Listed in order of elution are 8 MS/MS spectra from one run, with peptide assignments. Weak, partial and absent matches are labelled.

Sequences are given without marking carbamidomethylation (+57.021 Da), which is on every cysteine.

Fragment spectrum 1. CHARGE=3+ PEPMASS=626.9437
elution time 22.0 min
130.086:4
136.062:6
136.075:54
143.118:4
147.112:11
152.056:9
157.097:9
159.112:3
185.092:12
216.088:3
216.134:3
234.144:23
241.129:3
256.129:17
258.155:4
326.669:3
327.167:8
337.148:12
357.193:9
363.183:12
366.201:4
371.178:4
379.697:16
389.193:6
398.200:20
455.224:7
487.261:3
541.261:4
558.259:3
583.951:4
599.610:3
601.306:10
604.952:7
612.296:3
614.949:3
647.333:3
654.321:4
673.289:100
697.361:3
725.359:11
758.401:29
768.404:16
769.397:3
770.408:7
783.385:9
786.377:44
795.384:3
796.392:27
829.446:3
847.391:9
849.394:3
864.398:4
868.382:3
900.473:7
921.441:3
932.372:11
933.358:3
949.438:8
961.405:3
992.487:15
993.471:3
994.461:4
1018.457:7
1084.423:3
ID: TREGNDLYCEM(+15.99)KESK isolated at M+3
Est. probability: 0.90
Elemental formula: C75H122N22O30S2; Organism: Phaeocystis antarctica; Precursor neutral mass: 1877.809 Da (M+3 peak)
Interpreted peaks: y1 147.112, y2 234.144, y3 363.183, b2 258.155, b5 558.259, b6 673.289, b6 2+ 337.148, b7 786.377, b8 949.438, y1-NH3 130.086, y2-H2O 216.134, b2-NH3 241.129, a8 921.441, Imm-Y 136.075

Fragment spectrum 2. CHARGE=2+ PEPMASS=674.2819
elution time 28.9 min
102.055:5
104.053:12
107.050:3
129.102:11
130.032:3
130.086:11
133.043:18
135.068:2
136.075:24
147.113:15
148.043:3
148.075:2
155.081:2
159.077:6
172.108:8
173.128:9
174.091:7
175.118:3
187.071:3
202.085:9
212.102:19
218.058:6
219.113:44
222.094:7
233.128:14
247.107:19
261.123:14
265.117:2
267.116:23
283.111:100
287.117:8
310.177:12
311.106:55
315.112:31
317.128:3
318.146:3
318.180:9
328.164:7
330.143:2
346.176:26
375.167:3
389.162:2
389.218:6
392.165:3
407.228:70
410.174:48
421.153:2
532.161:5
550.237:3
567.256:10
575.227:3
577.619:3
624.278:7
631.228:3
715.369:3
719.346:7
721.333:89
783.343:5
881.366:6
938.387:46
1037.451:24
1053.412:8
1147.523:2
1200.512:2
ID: M(+15.99)YVGCPGCPYK
Est. probability: 0.75
Other candidates: another sequence or form (0.25)
Precursor neutral mass: 1346.549 Da
Interpreted peaks: y1 147.113, y2 310.177, y3 407.228, y4 567.256, y5 624.278, y6 721.333, y7 881.366, y8 938.387, y9 1037.451, y10 1200.512, b2 311.106, b3 410.174, y1-H2O 129.102, y1-NH3 130.086, y3-H2O 389.218, y4-NH3 550.237, b2-CH4SO 247.107, b3-CH4SO 346.176, b3-H2O 392.165, a2 283.111, internal-PG 155.081, internal-GC 218.058, internal-PY-CO 233.128, internal-PY 261.123, internal-GCP 315.112, internal-VGC 317.128, internal-CPY 421.153, internal-PGCPY 575.227, Imm-M 104.053, Imm-C(cam) 133.043, Imm-Y 136.075

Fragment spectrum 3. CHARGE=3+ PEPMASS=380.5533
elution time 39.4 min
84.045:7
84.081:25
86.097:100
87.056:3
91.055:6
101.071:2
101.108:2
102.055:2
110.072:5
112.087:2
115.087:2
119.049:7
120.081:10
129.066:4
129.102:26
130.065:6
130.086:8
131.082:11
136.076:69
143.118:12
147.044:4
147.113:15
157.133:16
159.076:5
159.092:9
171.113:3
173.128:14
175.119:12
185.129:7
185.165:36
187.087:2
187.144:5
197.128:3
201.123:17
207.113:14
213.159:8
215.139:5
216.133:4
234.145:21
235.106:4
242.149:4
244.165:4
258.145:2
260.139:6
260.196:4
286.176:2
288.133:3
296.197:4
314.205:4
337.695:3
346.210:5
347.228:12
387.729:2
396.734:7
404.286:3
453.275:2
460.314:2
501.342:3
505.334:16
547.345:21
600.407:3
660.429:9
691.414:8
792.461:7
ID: YAITWTSK(+42.05)K
Est. probability: 0.85
Other candidates: another sequence or form (0.15)
Elemental formula: C55H86N12O14; Organism: Phaeocystis antarctica; Precursor neutral mass: 1138.638 Da
Interpreted peaks: y1 147.113, y3 404.286, y4 505.334, y5 691.414, y5 2+ 346.210, y6 792.461, y6 2+ 396.734, y7 2+ 453.275, b2 235.106, y1-H2O 129.102, y1-NH3 130.086, y4-H2O 2+ 244.165, y5-NH3 2+ 337.695, y6-H2O 2+ 387.729, a2 207.113, internal-AI-CO 157.133, internal-AI 185.129, internal-IT-CO 187.144, internal-IT-H2O 197.128, internal-IT 215.139, internal-TW-CO 260.139, internal-AIT 286.176, internal-TW 288.133, Imm-K-NH3 84.081, Imm-L/I 86.097, Imm-K 101.108, Imm-Y 136.076, Imm-W 159.092

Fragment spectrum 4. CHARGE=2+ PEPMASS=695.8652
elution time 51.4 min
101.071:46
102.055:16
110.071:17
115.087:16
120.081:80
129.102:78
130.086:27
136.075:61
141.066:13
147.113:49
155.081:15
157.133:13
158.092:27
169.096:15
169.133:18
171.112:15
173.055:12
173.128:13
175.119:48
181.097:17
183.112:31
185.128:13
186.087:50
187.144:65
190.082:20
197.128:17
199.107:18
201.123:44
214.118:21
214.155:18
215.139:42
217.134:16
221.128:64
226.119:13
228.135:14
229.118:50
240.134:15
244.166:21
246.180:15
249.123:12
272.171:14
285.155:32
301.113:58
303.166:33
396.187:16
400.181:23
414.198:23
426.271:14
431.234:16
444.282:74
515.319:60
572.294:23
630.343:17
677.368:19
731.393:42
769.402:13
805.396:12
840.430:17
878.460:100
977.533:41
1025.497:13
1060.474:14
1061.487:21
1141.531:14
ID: LN(+0.98)GQVFTDAPTVK
Est. probability: 0.85
Other candidates: LNGQ(+0.98)VFTDAPTVK (0.10)
These differ only in where the modification sits.
Elemental formula: C62H99N15O21; Organism: Phaeocystis antarctica; Precursor neutral mass: 1389.716 Da
Interpreted peaks for the first candidate: y1 147.113, y2 246.180, y4 444.282, y5 515.319, y6 630.343, y7 731.393, y8 878.460, y9 977.533, b2 229.118, b4 414.198, y1-H2O 129.102, y1-NH3 130.086, y4-H2O 426.271, b4-H2O 396.187, a2 201.123, internal-GQV 285.155, internal-N(+0.98)GQ 301.113, internal-N(+0.98)GQV 400.181, Imm-Q 101.071, Imm-F 120.081

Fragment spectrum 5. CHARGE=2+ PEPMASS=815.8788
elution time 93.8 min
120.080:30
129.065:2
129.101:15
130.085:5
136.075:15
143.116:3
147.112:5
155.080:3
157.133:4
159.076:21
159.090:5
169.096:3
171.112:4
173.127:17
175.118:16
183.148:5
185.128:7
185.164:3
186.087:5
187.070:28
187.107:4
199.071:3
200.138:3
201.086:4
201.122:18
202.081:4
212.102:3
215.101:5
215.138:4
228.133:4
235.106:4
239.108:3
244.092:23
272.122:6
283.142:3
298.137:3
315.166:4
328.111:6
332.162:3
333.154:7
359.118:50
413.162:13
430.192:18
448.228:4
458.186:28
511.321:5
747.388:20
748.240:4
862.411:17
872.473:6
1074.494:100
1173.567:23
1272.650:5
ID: DAGDVVPDDWLW(+15.99)AR
Est. probability: 0.70
Other candidates: another sequence or form (0.30)
Precursor neutral mass: 1629.743 Da
Interpreted peaks: y1 175.118, y3 448.228, y5 747.388, y6 862.411, y8 1074.494, y9 1173.567, b2 187.070, b3 244.092, b4 359.118, b5 458.186, a2 159.076, a5 430.192, internal-AG 129.065, internal-DV-CO 187.107, internal-DV 215.101, internal-GDV 272.122, internal-PDD 328.111, Imm-W 159.090

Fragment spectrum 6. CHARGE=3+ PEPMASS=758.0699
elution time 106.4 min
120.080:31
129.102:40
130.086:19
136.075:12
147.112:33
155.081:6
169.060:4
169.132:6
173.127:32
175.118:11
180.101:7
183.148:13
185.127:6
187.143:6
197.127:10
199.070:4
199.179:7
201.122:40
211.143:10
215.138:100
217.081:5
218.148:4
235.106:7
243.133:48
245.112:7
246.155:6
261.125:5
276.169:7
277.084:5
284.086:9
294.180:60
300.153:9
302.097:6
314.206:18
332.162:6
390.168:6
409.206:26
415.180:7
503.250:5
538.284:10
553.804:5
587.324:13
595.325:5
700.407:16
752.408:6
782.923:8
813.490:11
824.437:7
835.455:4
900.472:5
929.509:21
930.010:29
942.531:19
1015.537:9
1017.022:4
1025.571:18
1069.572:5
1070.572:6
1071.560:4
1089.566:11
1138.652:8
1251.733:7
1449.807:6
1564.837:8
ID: LEGDPLM(+15.99)IK(+42.05)GFYNTLLDFK
Est. probability: 0.30
Other candidates: another sequence or form (0.70)
Precursor neutral mass: 2271.188 Da
Interpreted peaks: y1 147.112, y2 294.180, y3 409.206, y13 2+ 824.437, y15 2+ 929.509, y17 2+ 1015.537, b2 243.133, b3 300.153, b4 415.180, y1-H2O 129.102, y1-NH3 130.086, y2-H2O 276.169, a2 215.138, internal-PL-CO 183.148, internal-PL 211.143, internal-LM(+15.99) 261.125, internal-EGD-H2O 284.086, internal-EGD 302.097, Imm-F 120.080, Imm-Y 136.075, y15 2+ isotope 930.010

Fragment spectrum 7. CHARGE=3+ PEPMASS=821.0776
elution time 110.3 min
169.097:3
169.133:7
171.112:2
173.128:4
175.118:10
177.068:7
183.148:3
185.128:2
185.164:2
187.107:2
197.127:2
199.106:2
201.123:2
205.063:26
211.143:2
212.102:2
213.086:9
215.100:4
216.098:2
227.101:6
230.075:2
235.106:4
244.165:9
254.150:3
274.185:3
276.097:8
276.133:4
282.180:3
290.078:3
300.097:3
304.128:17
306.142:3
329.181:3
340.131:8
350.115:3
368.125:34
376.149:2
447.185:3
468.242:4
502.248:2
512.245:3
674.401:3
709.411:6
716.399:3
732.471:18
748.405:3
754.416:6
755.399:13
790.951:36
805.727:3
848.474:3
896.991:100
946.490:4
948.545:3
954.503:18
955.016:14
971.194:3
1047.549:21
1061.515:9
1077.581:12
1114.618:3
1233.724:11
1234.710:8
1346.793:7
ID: M(+15.99)GYWDPDYAIK(+28.03)ETDILALFR
Est. probability: 0.90
Elemental formula: C115H169N25O33S; Organism: Phaeocystis antarctica; Precursor neutral mass: 2460.211 Da
Interpreted peaks: y1 175.118, y6 732.471, y8 948.545, y9 1077.581, y11 1346.793, y13 2+ 790.951, y15 2+ 896.991, y16 2+ 954.503, y17 2+ 1047.549, b2 205.063, b3 368.125, b3-CH4SO 304.128, b3-H2O 350.115, b18-H2O 2+ 1061.515, a2 177.068, a3 340.131, internal-AI 185.128, internal-DP 213.086, internal-YA 235.106, internal-PDY 376.149, internal-PDYA 447.185, internal-K(+28.03)ETD 502.248

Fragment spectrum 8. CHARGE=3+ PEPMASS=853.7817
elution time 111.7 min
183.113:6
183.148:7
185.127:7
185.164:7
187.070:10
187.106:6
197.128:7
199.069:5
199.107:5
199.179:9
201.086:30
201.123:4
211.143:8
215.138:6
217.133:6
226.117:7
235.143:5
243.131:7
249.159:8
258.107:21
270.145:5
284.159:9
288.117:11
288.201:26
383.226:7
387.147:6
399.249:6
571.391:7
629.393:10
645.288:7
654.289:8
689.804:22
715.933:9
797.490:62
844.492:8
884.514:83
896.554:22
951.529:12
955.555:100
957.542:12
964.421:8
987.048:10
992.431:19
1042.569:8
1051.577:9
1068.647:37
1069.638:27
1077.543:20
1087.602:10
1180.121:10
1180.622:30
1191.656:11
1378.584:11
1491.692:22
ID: AEGEAEAAQLVSEALIASPALVELR and a sodium ion in place of a proton (+21.982 Da), position not fixed by the fragments
Est. probability: 0.90
Precursor neutral mass: 2558.323 Da
Interpreted peaks: y2 288.201, y5 629.393, y7 797.490, y7 2+ 399.249, y8 884.514, y9 955.555, y10 1068.647, y18 2+ 951.529, y19 2+ 987.048, y20 2+ 1051.577, y23 2+ 1180.121, b2 201.086, b3 258.107, b4 387.147, b14 1378.584, b15 1491.692, y20-H2O 2+ 1042.569, internal-AL 185.127, internal-EG 187.070, internal-VS 187.106, internal-EL-CO 215.138, internal-EL 243.131

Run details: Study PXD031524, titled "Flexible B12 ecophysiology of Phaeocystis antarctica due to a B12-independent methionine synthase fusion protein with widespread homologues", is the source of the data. The sample analysed here came from Phaeocystis antarctica. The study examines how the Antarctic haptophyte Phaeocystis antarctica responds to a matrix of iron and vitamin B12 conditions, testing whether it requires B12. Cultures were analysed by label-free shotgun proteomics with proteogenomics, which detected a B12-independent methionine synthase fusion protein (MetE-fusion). The peptides result from digestion with trypsin. These spectra were measured on Q Exactive.